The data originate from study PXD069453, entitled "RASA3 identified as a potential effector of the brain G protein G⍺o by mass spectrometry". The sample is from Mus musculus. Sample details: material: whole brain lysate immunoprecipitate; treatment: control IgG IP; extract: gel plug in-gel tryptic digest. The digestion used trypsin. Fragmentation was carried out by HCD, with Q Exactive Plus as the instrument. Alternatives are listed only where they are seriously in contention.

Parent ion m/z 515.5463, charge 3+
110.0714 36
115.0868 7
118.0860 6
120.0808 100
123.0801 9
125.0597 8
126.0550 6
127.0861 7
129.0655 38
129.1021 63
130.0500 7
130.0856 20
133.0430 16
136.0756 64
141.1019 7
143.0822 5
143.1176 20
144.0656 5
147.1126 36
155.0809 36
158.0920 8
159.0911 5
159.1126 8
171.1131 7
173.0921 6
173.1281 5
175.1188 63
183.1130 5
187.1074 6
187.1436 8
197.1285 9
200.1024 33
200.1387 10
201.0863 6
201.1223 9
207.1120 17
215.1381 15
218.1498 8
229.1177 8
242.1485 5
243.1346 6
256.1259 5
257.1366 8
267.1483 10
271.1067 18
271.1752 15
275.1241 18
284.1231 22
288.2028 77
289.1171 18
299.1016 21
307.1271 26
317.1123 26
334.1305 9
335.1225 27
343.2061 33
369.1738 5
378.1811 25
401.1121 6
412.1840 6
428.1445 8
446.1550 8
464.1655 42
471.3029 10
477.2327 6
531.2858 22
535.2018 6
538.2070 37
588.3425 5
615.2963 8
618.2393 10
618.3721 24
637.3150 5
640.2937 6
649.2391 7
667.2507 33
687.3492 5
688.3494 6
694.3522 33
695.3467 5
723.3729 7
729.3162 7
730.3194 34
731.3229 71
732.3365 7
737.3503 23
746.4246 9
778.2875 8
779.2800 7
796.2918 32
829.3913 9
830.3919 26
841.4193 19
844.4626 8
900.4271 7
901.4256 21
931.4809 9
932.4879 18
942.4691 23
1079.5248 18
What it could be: {"[Acetyl]-EYEATLEEC[Carbamidomethyl]C[Carbamidomethyl]AK": "85%", "something else": "15%"}
Modified residues: acetylation on the N-terminus, carbamidomethylation on C9 and carbamidomethylation on C10
Formula: C63H97N15O26S2
Share of listed intensity explained: 34%
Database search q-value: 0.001
Source protein: Albumin (ALB, P02769)
Measured neutral mass: 1543.617 Da
Stretches of unproven order: E1-Y2, T5-L6
Fragment matches: y1-H2O (129.10), y1-NH3 (130.09), immonium C(cam) (133.04), immonium Y (136.08), a1 (144.07), y1 (147.11), y2-H2O (200.14), y2-NH3 (201.12), y2 (218.15), a2 (307.13), b2-H2O (317.11), y5^2 (334.13), b2 (335.12), y3 (378.18), b3-H2O (446.16), b3 (464.17), b4 (535.20), y4 (538.21), b5-H2O (618.24), y5-H2O (649.24), y5 (667.25), b6-H2O (731.32), y6-H2O (778.29), y6 (796.29)